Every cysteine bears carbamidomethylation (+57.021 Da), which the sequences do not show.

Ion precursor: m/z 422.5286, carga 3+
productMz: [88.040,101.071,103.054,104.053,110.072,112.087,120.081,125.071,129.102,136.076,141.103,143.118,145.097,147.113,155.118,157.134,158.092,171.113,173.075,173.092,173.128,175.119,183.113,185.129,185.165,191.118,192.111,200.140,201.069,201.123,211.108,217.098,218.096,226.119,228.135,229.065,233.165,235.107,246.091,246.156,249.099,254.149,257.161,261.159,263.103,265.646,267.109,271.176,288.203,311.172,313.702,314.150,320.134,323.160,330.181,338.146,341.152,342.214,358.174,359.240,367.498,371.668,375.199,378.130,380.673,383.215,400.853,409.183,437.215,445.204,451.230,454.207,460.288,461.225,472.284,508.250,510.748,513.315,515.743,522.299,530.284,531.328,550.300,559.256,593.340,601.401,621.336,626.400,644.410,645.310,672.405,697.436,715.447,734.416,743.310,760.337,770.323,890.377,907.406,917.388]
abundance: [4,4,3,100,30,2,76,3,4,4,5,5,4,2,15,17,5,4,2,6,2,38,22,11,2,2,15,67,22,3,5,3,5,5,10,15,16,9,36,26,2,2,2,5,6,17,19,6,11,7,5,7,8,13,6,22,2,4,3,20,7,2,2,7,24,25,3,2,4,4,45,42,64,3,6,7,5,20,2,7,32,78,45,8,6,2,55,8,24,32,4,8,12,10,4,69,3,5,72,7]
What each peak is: y1 = 175.12, y2 = 246.16, y3 = 383.22, y3(2+) = 192.11, y4 = 530.28, y4(2+) = 265.65, y5 = 645.31, y5(2+) = 323.16, y6 = 760.34, y6(2+) = 380.67, y7 = 907.41, y7(2+) = 454.21, y8(2+) = 510.75, b2 = 246.09, y1-NH3 = 158.09, y5-H2O(2+) = 314.15, y6-NH3 = 743.31, y6-H2O(2+) = 371.67, y7-NH3 = 890.38, y7-H2O(2+) = 445.20, y9-NH3(2+) = 559.26, b2-NH3 = 229.07, a2 = 218.10, int. NI-CO = 200.14, int. NI = 228.14, int. IF-CO = 233.17, int. FD-CO = 235.11, int. IF = 261.16, int. FD = 263.10, int. FDD = 378.13, D immonium = 88.04, M immonium = 104.05, H immonium = 110.07, R-NH3 immonium = 112.09, F immonium = 120.08
Call: MNIFDDFHAR
Match confidence: 0.99
Competing matches: n/a
Monoisotopic mass: 1264.5659 Da; Precursor mass error: -1.5 ppm; Backbone bonds with an ion: 8 of 9; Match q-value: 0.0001; Protein: Arginine--tRNA ligase (argS, A0ABX6EDL2); Measured neutral mass: 1264.564 Da; Residues the ladder does not order: M1-N2

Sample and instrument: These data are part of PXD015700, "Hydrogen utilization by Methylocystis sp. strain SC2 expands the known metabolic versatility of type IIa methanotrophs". Species: Methylocystis hydrogenophila. Proteins were proteolysed with trypsin. MS/MS acquired on Q Exactive.